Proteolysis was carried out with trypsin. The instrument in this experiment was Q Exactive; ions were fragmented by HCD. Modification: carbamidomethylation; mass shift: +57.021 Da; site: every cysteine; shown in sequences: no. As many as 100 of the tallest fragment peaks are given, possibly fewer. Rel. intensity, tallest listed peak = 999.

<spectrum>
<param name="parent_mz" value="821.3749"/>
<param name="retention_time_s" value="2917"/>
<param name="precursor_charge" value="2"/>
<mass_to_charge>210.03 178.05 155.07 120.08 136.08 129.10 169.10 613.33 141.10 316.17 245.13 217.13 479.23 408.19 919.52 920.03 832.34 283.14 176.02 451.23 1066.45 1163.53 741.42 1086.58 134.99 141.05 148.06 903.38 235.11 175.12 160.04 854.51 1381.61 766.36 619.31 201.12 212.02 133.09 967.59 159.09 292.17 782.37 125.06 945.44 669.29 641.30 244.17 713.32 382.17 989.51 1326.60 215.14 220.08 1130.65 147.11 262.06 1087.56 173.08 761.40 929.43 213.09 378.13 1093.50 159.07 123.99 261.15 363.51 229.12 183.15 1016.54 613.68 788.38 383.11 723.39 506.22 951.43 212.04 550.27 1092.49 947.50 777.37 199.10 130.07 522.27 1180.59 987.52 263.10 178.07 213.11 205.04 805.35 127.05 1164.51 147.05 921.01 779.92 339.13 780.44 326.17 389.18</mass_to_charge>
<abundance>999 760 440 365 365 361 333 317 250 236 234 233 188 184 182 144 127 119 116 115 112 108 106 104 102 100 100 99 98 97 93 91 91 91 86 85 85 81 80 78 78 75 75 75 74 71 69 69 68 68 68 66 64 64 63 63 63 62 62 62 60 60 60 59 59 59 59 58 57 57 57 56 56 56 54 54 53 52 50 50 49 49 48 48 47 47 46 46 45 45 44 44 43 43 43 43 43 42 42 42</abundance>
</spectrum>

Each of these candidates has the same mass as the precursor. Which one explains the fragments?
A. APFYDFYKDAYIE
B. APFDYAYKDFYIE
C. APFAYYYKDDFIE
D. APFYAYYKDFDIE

The peptide is APFYAYYKDFDIE (D).

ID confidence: 99%
Identified fragments: immonium F (120.08), immonium Y (136.08), a2 (141.10), y1 (148.06), b2 (169.10), y2 (261.15), b3 (316.17), DFD internal (378.13), PFY internal (408.19), a4 (451.23), b4 (479.23), KDFD internal (506.22), b5 (550.27), b6 (713.32), y6 (766.36), PFYAYY internal (805.35), y7 (929.43), y8 (1092.49), y8 M+1 (1093.50), y9 (1163.53), y10 (1326.60), b11 (1381.61)